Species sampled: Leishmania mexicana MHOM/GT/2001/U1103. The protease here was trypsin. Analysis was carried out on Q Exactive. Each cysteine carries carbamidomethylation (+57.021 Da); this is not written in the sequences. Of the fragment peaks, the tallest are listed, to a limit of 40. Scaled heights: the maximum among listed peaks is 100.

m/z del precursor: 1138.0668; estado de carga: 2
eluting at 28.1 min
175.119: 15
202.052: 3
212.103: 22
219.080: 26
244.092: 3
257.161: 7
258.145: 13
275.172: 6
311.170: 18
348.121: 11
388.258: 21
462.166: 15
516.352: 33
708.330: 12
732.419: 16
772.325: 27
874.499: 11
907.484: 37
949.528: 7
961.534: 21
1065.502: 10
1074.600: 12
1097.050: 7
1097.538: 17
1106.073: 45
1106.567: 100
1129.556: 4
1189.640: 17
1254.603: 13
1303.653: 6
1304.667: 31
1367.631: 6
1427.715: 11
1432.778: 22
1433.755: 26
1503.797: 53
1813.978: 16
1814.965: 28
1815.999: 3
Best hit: AM[Oxidation]ENPNVAKDDLSAATDKLQK 99%
Calculated monoisotopic mass: 2274.1162 Da
Error: +1.3 ppm
Matched intensity: 80%
Bonds covered: 14 of 20
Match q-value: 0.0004
Stretches of unproven order: A1-M2, P5-V7, T16-D17, Q20-K21
Assignments:
ion	m/z
int. NP	212.103
b2	219.080
int. EN	244.092
y2-H2O	257.161
y2-NH3	258.145
y2	275.172
int. PNV	311.170
b3	348.121
y3	388.258
b4	462.166
y4	516.352
b7-CH4SO	708.330
y6	732.419
b7	772.325
y8	874.499
y17(2+)	907.484
y9	961.534
y10	1074.600
prec-CH4SO(2+)	1106.073
prec-CH4SO(2+) M+1	1106.567
prec-NH3(2+)	1129.556
y11	1189.640
y12	1304.667
y13	1432.778
y14	1503.797
y17	1813.978